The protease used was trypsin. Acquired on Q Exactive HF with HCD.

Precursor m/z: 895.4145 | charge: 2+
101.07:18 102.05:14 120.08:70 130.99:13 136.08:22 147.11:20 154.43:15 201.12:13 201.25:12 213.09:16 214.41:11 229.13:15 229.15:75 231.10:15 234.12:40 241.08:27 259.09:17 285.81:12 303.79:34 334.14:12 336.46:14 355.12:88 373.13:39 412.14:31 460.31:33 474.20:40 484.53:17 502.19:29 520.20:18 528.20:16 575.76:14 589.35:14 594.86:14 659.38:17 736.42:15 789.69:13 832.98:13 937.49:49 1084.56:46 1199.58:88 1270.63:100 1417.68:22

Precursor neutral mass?
The calculation (m/z − 1.00728) × 2 returns 1788.814 Da.

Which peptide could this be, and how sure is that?
EENFADFSNFETLVK
Confidence: 99%

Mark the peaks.
147.11 y1+
460.31 y4+
589.35 y5+
736.42 y6+
937.49 y8+
1084.56 y9+
1199.58 y10+
1270.63 y11+
1417.68 y12+
259.09 b2+
373.13 b3+
520.20 b4+
229.15 y2-NH3+
241.08 b2-H2O+
355.12 b3-H2O+
502.19 b4-H2O+
102.05 a1+
231.10 a2+
334.14 int(FAD)
120.08 imm. F

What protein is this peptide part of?
RalBP1-associated Eps domain-containing protein 1-like isoform X1 (LOC116304253, A0A6P8ISF7, Actinia tenebrosa), residues 863 to 877.

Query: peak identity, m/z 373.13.
Ion b3+ is the peak at m/z 373.13: the first 3 residues (EEN), charge 1+.

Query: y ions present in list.
y1, y4, y5, y6, y8, y9, y10, y11 and y12.